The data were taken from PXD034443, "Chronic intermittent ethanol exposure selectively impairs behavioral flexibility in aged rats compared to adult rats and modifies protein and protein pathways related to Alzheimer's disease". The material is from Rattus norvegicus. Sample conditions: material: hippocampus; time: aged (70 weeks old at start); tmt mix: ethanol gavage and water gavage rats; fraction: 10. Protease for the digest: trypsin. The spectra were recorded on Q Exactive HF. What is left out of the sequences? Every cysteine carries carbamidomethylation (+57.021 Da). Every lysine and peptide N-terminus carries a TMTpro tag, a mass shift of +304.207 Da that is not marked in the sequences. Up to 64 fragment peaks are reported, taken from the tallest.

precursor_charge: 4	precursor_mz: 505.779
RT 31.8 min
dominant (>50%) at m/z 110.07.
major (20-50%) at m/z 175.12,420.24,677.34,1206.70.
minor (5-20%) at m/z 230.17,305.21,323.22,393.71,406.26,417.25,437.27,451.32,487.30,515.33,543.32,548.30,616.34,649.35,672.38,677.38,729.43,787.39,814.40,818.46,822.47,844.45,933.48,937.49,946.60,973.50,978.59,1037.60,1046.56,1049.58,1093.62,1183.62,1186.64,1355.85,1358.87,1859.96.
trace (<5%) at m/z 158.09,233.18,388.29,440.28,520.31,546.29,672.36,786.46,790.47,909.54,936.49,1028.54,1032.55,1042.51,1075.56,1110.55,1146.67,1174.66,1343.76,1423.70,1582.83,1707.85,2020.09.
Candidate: DQEHLDKEIER (prob. 0.99)
PTMs: only the fixed ones
Elemental formula: C74[13C]14H144N20[15N]4O29
Matched intensity: 51%
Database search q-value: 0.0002
Source protein: p53 and DNA damage-regulated protein 1 (Pdrg1, Q642A0)
Position in protein: 80-90
Taxon: Rattus norvegicus
Neutral mass: 2019.087 Da
Order not shown by the fragments: I9-E10
Peak assignments:
175.12 → y1
417.25 → y3
546.29 → y4
978.59 → y5
1093.62 → y6
1206.70 → y7
1343.76 → y8
672.38 → y8++
420.24 → b1
548.30 → b2
677.34 → b3
814.40 → b4
1042.51 → b6
158.09 → y1-NH3
520.31 → a2
649.35 → a3
2020.09 → p
790.47 → int(LDKE)
110.07 → immonium H
305.21 → tag ion